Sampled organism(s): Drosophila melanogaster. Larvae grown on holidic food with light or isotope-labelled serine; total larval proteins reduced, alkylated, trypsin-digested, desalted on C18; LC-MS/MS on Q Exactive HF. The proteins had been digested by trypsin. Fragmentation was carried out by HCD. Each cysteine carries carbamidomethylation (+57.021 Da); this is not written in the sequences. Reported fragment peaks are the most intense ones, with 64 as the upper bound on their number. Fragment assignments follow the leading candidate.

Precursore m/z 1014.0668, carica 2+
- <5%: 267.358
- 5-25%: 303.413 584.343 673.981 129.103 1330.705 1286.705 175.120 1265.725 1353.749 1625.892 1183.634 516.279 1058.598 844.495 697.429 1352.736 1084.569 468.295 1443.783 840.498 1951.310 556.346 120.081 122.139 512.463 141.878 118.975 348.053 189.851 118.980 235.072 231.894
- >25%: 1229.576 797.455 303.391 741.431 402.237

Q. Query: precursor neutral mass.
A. Evaluating 2 × (m/z − 1.00728) gives 2026.119 Da.

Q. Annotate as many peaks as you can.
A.
- 120.081: imm(F)
- 129.103: y1-18
- 402.237: y4
- 516.279: y5
- 556.346: a6
- 584.343: b6
- 697.429: b7
- 741.431: y7
- 840.498: y8
- 844.495: b8
- 1058.598: b10
- 1084.569: y10
- 1183.634: y11
- 1286.705: b12
- 1330.705: y12
- 1443.783: y13
- 1625.892: b15

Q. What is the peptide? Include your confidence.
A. {"KLEGGVIFVDEVPKNPTGK": 0.99}